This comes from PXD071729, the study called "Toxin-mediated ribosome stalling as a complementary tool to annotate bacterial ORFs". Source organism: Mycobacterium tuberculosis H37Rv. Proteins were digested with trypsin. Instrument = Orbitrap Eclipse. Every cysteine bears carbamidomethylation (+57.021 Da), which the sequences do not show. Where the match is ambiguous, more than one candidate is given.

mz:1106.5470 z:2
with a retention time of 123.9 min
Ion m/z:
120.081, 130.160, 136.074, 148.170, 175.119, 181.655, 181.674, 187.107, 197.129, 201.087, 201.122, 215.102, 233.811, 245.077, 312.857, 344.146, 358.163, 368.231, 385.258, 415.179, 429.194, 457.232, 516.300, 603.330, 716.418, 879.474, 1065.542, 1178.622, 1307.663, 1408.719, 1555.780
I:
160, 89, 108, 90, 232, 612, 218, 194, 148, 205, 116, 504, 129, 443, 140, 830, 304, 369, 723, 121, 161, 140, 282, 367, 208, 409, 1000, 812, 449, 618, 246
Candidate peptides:
- VDEIAEFTELGEYLSMPLR 0.99
Precursor error: +1.1 ppm; Share of listed intensity explained: 84%; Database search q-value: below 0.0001; Species: Mycobacterium tuberculosis; Measured neutral mass: 2211.079 Da
Peak labels: y1 at 175.119, y3 at 385.258, y4 at 516.300, y5 at 603.330, y6 at 716.418, y7 at 879.474, y9 at 1065.542, y10 at 1178.622, y11 at 1307.663, y12 at 1408.719, y13 at 1555.780, b2 at 215.102, b3 at 344.146, b4 at 457.232, y3-NH3 at 368.231, a2 at 187.107, int(AE) at 201.087, int(LS) at 201.122, int(DE) at 245.077, int(DEI) at 358.163, F immonium at 120.081, Y immonium at 136.074